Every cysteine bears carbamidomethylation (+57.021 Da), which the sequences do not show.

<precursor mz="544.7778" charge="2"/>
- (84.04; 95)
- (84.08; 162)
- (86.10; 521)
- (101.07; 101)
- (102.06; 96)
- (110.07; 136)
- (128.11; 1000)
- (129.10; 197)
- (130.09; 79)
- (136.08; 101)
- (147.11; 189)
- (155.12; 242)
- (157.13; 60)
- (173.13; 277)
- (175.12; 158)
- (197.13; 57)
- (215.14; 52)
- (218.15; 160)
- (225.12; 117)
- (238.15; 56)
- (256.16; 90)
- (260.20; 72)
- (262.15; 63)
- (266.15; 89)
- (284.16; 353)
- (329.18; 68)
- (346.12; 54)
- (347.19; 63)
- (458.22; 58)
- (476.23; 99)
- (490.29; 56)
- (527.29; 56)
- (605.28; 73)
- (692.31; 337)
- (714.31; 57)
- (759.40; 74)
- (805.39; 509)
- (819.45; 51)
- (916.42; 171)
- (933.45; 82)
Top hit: (+26)-ENDTLTEIK
How sure: 0.70
Lower-ranked matches: another sequence or form, 0.30
Measured neutral mass: 1087.541 Da
Assigned peaks:
* 84.04 = Imm-E-H2O
* 84.08 = Imm-K-NH3
* 86.10 = Imm-L/I
* 102.06 = Imm-E
* 129.10 = y1-H2O
* 130.09 = y1-NH3
* 147.11 = y1
* 260.20 = y2
* 490.29 = y4
* 819.45 = y7

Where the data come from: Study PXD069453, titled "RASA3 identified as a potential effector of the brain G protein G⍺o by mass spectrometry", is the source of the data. The analysed material came from Mus musculus. Sample details: material: whole brain lysate immunoprecipitate; treatment: anti-Gαo IP, GDP; dose: 100 µM nucleotide; extract: gel plug in-gel tryptic digest. Digestion enzyme: trypsin. Mass spectrometer Q Exactive Plus, fragmentation HCD.